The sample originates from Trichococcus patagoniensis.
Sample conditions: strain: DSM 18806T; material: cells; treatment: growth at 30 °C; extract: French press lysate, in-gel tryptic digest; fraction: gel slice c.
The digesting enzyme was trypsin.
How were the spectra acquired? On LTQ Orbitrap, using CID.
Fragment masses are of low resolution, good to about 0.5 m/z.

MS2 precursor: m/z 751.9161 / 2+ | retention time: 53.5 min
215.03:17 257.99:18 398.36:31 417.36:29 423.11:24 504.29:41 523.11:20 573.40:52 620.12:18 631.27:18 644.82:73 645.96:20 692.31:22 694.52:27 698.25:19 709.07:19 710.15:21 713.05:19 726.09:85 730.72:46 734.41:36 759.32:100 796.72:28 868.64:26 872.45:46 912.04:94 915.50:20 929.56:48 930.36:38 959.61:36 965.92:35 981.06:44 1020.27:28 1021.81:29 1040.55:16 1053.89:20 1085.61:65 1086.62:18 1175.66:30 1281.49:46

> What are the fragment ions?
y3 +LER (417.36), y5 +GV (573.40), y6 +W (759.32), y7 +L (872.45), y8 +S (959.61), y10 +SE (1175.66), y11++ +L (644.82), b2 +TI (215.03), b6 (631.27)

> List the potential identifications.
{"TILSESLWGVLER": "99%"}

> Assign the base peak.
The ion at m/z 759.32 is y6, corresponding to the last 6 residues (WGVLER), charge 1+.

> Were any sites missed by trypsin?
No, none.

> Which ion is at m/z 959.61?
That's y8 at m/z 959.61, in other words the last 8 residues (SLWGVLER), charge 1+.